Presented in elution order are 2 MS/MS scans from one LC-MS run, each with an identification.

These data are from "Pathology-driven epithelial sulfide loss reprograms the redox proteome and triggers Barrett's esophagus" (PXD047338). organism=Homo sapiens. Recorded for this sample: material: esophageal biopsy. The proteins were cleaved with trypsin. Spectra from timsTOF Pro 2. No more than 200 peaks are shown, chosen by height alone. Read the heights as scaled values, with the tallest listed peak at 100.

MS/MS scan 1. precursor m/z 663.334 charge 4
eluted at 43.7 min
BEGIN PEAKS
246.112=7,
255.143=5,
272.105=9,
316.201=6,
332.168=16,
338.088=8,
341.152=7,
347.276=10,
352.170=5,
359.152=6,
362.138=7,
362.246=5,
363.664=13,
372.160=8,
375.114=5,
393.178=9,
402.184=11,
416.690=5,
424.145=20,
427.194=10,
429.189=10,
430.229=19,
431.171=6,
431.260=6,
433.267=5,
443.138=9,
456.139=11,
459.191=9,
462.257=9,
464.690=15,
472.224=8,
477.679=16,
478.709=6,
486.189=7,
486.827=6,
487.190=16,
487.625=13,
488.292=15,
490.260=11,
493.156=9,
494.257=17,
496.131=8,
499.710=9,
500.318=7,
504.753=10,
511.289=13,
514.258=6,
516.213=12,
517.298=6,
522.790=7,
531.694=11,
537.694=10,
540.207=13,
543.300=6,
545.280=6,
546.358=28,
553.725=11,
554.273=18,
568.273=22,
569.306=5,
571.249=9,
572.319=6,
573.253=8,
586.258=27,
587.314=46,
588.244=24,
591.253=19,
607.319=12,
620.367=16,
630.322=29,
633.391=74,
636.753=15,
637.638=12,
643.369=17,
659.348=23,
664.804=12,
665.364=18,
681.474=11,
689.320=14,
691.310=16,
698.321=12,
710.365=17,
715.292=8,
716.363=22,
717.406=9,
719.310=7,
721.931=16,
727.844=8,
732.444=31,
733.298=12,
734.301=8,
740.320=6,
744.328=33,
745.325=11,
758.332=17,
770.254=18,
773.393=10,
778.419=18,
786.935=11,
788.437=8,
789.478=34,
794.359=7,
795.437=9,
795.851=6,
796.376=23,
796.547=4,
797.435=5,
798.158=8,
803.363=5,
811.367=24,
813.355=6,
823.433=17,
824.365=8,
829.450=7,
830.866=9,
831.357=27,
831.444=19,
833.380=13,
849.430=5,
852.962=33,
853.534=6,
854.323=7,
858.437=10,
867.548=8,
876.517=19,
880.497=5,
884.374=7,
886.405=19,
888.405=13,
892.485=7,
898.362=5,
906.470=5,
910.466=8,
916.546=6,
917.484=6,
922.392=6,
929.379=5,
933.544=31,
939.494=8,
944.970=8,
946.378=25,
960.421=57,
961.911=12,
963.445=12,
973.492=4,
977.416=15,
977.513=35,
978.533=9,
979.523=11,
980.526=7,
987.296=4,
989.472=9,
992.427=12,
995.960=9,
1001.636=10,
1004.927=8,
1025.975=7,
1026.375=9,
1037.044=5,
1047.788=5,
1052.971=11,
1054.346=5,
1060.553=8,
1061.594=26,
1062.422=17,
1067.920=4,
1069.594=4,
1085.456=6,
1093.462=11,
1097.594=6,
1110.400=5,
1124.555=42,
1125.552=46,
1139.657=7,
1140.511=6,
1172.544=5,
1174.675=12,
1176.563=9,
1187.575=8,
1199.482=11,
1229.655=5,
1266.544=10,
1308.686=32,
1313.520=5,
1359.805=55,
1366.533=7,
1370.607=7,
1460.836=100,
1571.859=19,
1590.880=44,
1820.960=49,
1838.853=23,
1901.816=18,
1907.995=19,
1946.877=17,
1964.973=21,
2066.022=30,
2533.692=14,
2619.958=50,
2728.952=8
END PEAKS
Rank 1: GHYEVTGSDDETGKLQGSGVSLASKK [90%]
Theoretical neutral mass: 2649.2882 Da; Bonds covered: 16 of 25; Residues the ladder does not order: G1-E4, T6-G7, G13-K14, G19-V20, A23-K26
Peak annotations:
- y15, 1460.84
- y6, 633.39
- y14, 1359.81
- y8, 789.48
- b7, 744.33
- y17(2+), 852.96
- y10, 933.54
- y5, 546.36
- b8, 831.36
- b5, 586.26
- y11, 1061.59
- b9, 946.38
- y16-H2O, 1571.86
- y9, 876.52
- b19-NH3, 1901.82
- y13-NH3(2+), 643.37
- b4, 487.19
- y15-H2O(2+), 721.93
- b9-H2O(2+), 464.69
- b7-H2O(2+), 363.66
- y15(3+), 487.63
- y12, 1174.68
- y18(3+), 607.32
- y16-NH3(2+), 786.94
- b21(2+), 1052.97
- b7 13C, 745.33
- y16(2+), 795.44
- y19-H2O(2+), 944.97
- b16(3+), 573.25
- y18(2+), 910.47
- y11-NH3(2+), 522.79
- b8-H2O, 813.36
- b18-H2O(2+), 922.39
- a8, 803.36
- y4, 433.27
- internal GSDD, 375.11
- y20-H2O(2+), 973.49

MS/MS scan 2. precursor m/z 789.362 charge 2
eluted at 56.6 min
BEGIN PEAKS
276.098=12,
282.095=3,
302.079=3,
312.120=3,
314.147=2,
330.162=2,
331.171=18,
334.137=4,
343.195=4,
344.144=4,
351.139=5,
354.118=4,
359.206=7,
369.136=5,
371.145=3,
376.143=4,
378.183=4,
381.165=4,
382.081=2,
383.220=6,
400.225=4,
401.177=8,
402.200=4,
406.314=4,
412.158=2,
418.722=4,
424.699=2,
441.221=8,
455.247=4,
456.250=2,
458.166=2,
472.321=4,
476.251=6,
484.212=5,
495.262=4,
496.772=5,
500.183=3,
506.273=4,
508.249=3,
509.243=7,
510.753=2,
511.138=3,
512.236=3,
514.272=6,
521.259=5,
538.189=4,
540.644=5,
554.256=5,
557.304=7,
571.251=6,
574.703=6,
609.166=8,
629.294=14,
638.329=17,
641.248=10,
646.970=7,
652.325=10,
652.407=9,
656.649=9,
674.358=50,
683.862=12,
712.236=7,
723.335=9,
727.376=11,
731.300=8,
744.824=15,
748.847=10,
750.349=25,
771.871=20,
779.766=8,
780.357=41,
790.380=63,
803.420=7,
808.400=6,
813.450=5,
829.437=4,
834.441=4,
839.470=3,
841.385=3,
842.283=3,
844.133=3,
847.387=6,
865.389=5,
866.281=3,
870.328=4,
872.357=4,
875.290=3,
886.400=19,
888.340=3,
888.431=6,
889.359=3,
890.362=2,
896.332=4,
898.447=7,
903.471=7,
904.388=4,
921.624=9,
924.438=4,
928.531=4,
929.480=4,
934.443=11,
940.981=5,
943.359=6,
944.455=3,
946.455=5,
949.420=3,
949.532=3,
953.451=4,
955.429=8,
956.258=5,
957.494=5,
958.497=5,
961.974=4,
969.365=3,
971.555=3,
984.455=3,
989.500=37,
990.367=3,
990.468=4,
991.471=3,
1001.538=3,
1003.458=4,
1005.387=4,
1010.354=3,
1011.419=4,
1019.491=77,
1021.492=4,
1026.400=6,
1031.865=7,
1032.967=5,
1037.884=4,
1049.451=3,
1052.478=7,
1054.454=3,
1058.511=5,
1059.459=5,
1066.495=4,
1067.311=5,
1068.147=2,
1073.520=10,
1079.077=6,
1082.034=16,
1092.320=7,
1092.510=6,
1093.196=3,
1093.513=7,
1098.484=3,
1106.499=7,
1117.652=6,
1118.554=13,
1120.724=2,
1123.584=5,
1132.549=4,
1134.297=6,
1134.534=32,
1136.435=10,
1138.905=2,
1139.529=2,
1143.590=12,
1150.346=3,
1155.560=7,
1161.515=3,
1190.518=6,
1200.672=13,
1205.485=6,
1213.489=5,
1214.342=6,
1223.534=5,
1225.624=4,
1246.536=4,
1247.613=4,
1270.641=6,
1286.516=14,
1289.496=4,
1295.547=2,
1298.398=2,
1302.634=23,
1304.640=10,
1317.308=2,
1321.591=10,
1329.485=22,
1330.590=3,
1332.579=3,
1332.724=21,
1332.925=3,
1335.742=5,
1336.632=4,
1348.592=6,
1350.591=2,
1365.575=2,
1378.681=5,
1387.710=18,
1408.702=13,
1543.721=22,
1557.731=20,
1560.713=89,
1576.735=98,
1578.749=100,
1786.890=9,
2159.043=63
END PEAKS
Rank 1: QM(ox)PSESLDPAFSPR [90%]
Theoretical neutral mass: 1576.7192 Da; Bonds covered: 6 of 13; Residues the ladder does not order: Q1-M2, P3-S4, S6-D8, P9-A10, S12-R14
Peak annotations:
- y6, 674.36
- precursor-H2O(2+), 780.36
- y9, 989.50
- y12, 1302.63
- y10, 1118.55
- b2, 276.10
- y3, 359.21
- y4, 506.27
- y9(2+), 495.26
- b10-H2O, 1054.45